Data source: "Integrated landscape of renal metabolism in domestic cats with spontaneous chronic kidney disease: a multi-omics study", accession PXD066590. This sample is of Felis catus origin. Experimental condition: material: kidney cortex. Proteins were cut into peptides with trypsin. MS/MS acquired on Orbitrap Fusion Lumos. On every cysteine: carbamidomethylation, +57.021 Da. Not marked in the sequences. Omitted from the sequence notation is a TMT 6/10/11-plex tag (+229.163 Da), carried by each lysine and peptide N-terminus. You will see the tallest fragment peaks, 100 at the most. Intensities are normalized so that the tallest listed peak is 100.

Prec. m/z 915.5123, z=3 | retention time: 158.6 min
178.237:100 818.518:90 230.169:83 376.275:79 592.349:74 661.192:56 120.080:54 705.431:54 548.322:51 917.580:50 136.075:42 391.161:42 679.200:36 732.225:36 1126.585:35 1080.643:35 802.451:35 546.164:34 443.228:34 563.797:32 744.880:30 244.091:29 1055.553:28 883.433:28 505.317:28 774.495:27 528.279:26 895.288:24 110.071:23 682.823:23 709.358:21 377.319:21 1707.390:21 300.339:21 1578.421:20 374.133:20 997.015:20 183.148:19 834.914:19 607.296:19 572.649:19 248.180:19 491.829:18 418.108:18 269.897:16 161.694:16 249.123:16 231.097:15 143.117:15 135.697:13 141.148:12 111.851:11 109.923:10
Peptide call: SINPDEAVAYGAAVQAAILIGDK - weak
Precursor neutral mass: 2743.515 Da
Fragment assignments:
* 136.08 = immonium Y
* 230.17 = whole tag
* 376.28 = y(1)
* 548.32 = y(3)
* 774.50 = y(5)
* 1055.55 = b(8)
* 1126.59 = b(9)